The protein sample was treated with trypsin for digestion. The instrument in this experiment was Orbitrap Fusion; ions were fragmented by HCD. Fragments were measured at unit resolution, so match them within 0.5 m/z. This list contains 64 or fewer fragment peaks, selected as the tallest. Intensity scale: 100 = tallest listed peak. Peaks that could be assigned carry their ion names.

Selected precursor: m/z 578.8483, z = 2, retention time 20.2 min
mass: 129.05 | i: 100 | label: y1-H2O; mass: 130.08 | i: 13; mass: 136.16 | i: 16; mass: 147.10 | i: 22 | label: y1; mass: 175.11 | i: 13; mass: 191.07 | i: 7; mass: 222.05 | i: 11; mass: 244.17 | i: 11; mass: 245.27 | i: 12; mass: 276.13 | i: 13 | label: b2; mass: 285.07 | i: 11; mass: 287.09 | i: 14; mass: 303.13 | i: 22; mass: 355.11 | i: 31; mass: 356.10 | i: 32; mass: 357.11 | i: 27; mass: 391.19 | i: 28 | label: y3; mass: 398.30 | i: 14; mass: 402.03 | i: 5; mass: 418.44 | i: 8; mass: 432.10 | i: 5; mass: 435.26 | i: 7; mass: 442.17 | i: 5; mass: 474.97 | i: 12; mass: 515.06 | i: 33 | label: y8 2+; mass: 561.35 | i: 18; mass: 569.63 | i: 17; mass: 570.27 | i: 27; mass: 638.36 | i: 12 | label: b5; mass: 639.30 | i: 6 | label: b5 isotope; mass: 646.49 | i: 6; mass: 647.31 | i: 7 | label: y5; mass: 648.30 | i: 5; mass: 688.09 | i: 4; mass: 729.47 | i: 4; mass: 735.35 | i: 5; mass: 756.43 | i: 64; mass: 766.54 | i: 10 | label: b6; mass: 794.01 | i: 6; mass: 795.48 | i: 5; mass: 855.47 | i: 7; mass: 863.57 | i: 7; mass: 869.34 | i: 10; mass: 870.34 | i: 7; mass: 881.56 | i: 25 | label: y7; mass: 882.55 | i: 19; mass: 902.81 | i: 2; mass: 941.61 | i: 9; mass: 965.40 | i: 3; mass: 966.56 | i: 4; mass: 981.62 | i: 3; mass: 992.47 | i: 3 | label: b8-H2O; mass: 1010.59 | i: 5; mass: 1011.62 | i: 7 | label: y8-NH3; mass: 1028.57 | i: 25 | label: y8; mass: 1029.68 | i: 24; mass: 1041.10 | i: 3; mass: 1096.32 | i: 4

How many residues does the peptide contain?
Length: 9 residues.

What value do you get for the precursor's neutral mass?
1155.682 Da. Working: subtract the proton mass 1.00728 from the m/z, then multiply by 2.

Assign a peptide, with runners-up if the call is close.
KFSFKKPFK, very strong, 99%

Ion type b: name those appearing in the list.
b2, b5 and b6.